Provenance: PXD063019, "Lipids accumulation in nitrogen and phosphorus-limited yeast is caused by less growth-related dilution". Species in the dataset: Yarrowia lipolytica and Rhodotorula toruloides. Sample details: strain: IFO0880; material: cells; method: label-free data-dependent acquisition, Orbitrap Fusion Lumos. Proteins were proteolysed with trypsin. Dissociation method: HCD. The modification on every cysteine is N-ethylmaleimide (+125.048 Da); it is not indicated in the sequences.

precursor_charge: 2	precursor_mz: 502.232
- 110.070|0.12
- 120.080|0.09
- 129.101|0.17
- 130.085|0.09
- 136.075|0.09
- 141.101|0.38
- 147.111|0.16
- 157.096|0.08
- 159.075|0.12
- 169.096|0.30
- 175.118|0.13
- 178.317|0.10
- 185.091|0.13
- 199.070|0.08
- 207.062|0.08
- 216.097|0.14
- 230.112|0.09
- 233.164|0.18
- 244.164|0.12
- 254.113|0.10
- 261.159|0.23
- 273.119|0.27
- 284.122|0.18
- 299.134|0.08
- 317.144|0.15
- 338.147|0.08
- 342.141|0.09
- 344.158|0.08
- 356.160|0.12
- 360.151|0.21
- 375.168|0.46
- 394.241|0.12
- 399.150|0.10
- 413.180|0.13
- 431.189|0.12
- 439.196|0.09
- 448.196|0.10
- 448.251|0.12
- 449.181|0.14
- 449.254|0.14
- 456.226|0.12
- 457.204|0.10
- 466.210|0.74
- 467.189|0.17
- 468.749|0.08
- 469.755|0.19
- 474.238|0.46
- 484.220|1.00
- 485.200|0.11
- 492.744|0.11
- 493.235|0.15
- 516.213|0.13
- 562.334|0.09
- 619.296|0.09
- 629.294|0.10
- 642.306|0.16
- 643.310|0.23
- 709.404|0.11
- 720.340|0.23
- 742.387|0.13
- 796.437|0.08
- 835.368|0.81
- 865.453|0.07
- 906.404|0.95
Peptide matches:
- PADTMICK	firm, 99%
PTMs: only the fixed ones
Chemical formula: C42H70N10O14S2
Calculated monoisotopic mass: 1002.4514 Da
Share of listed intensity explained: 34%
Bonds covered: 7 of 7
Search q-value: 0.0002
Measured neutral mass: 1002.449 Da
Ions assigned: [(147.111, "y_1"), (375.168, "y_2"), (619.296, "y_4"), (720.340, "y_5"), (835.368, "y_6"), (906.404, "y_7"), (169.096, "b_2"), (284.122, "b_3"), (516.213, "b_5"), (629.294, "b_6"), (129.101, "y_1-H2O"), (130.085, "y_1-NH3"), (141.101, "a_2"), (493.235, "precursor-H2O++")]